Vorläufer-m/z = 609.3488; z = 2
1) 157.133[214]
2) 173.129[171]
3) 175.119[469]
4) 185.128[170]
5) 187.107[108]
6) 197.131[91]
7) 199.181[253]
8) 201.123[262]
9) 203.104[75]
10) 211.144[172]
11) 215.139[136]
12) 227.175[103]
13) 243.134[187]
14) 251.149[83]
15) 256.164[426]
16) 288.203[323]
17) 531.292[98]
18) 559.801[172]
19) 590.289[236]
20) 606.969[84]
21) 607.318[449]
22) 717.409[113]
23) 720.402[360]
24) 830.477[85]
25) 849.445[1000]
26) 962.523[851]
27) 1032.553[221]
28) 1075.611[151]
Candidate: AALLELW(+3.99)ELR
Confidence: 90%
PTMs: oxidation to kynurenine on W7
Formula: C56H92N14O16
Precursor error: +1.2 ppm
Explained intensity: 75%
Bond coverage: 7 of 9
From protein: Spectrin alpha chain, non-erythrocytic 1 (SPTAN1, Q13813)
Taxon: Homo sapiens
Neutral mass: 1216.683 Da
Residues whose order the peaks leave open: W7-E8
Peak identities:
157.133	int. AL-CO
175.119	y1
185.128	int. AL
199.181	int. LL-CO
215.139	int. LE-CO
227.175	int. LL
243.134	int. LE
256.164	b3
288.203	y2
590.289	y4-NH3
607.318	y4
720.402	y5
849.445	y6
962.523	y7
1075.611	y8

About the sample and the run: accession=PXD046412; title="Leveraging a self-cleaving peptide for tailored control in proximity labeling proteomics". Source species: Homo sapiens. Experimental condition: material: cells; extract: streptavidin pull-down of biotinylated proteins. The protease used was trypsin. Which instrument? Q Exactive HF. Peaks come from MaxQuant's processed lists, in which most multiply charged fragments are given as 1+.